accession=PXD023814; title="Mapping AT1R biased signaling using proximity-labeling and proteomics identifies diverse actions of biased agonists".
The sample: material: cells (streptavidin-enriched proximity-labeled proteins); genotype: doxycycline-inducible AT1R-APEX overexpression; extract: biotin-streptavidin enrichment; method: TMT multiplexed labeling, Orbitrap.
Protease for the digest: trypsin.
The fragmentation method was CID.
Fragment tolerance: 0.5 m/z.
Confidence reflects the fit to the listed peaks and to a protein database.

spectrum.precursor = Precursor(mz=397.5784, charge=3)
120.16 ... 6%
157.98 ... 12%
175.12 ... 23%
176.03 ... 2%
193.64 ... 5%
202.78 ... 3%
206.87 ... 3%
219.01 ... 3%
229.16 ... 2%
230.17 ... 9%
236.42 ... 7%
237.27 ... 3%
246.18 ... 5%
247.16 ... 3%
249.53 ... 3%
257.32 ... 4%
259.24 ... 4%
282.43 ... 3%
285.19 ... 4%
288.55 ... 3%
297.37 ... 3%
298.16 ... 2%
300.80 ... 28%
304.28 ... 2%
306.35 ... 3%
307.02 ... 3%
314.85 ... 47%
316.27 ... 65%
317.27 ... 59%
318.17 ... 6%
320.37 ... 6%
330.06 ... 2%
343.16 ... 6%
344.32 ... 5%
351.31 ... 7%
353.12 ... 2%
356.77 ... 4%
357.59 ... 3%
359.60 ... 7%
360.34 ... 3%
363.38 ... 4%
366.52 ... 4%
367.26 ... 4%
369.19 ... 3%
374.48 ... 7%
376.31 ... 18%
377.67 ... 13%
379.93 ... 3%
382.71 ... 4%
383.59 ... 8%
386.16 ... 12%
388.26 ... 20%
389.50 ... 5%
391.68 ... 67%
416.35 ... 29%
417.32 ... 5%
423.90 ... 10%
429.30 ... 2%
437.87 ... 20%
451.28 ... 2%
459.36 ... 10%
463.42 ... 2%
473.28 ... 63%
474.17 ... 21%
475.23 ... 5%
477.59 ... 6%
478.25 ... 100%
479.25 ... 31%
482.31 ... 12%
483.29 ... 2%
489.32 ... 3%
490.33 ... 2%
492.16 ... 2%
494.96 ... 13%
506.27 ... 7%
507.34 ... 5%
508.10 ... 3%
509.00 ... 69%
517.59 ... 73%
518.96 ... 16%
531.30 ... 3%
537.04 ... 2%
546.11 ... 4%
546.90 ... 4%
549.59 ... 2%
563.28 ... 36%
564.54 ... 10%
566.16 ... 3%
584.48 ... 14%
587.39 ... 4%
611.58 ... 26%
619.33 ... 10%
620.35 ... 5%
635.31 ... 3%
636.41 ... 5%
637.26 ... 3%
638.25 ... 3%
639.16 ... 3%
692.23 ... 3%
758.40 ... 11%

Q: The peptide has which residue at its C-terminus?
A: It is arginine (R).

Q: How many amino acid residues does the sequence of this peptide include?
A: Peptide length = 8 residues.

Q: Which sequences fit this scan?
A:
1. [TMT6plex]-RLEFVAAR (99%)

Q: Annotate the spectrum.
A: b7 2+ at 509.00, precursor-H2O 3+ at 391.68, b6 2+ at 473.28, b3 2+ at 314.85, y5 at 563.28, y4 at 416.35, y1 at 175.12, b4 2+ at 388.26, b5 2+ at 437.87, b1 at 386.16, b2-NH3 at 482.31, Imm-F at 120.16, y2 at 246.18, y4 isotope at 417.32, b2-NH3 isotope at 483.29